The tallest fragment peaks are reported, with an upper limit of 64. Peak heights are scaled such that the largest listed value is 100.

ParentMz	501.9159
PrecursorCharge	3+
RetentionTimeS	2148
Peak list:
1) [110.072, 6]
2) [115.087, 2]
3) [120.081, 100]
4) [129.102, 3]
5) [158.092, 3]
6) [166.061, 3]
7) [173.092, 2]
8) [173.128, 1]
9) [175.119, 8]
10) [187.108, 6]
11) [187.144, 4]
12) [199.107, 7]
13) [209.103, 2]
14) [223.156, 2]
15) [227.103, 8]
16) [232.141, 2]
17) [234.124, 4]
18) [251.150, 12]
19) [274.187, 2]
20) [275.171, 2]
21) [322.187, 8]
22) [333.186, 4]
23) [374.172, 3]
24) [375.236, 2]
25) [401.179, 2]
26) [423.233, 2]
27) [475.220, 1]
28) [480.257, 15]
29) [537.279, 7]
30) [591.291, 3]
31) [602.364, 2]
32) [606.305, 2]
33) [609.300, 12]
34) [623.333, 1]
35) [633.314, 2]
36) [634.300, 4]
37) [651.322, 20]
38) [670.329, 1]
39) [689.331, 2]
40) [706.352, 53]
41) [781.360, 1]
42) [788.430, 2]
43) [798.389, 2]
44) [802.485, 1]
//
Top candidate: LHATNNFPEFTGR
Match probability: 99%
Also possible: n/a
Mods: none | Formula: C67H98N20O20 | Theoretical neutral mass: 1502.7266 Da | Precursor error: -0.5 ppm | Backbone bonds with an ion: 11 of 12
Annotated peaks: [(175.119, "y1"), (232.141, "y2"), (333.186, "y3"), (480.257, "y4"), (609.300, "y5"), (706.352, "y6"), (251.150, "b2"), (322.187, "b3"), (423.233, "b4"), (537.279, "b5"), (651.322, "b6"), (798.389, "b7"), (158.092, "y1-NH3"), (591.291, "y5-H2O"), (689.331, "y6-NH3"), (633.314, "b6-H2O"), (634.300, "b6-NH3"), (781.360, "b7-NH3"), (223.156, "a2"), (173.092, "internal-AT"), (199.107, "internal-PE-CO"), (209.103, "internal-HA"), (227.103, "internal-PE"), (374.172, "internal-FPE"), (401.179, "internal-ATNN"), (475.220, "internal-PEFT"), (110.072, "imm. H"), (120.081, "imm. F")]

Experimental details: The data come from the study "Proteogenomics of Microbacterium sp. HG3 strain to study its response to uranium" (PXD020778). Material from Microbacterium sp. was analysed. Sample conditions: strain: HG3. Protein digestion was performed with trypsin. Note that the instrument was Q Exactive HF.